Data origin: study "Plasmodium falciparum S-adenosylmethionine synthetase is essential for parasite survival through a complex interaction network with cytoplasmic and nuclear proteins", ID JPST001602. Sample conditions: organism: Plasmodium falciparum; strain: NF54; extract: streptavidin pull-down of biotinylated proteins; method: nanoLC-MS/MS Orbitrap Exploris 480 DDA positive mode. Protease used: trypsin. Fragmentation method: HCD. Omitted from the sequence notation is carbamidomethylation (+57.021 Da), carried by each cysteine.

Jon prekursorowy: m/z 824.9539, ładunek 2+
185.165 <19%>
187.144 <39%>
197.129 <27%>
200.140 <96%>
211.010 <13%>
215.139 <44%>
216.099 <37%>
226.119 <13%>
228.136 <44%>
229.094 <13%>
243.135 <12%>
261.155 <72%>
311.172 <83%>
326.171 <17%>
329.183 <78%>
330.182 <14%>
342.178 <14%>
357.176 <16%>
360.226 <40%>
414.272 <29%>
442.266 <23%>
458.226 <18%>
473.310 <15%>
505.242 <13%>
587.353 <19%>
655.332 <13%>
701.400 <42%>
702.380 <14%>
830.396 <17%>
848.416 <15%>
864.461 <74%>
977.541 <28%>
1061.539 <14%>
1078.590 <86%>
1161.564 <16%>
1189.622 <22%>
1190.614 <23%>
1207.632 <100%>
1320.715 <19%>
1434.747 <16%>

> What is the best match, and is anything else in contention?
LTNIETLYNNLVNK
Est. probability: 0.99
Close rivals: none found

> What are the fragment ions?
1207.632: y10+
200.140: int NI-CO
1078.590: y9+
311.172: b3-H2O+
329.183: b3+
864.461: y7+
261.155: y2+
215.139: b2+
228.136: int NI
701.400: y6+
360.226: y3+
187.144: a2+
216.099: int TN
414.272: a4+
977.541: y8+
197.129: b2-H2O+
1190.614: y10-NH3+
442.266: b4+
1189.622: y10-H2O+
587.353: y5+
1320.715: y11+
458.226: int TNIE
1434.747: y12+
357.176: int NIE
473.310: y4+
342.178: int NNL
229.094: int NN
505.242: int LYNN
655.332: b6-NH3+
243.135: int IE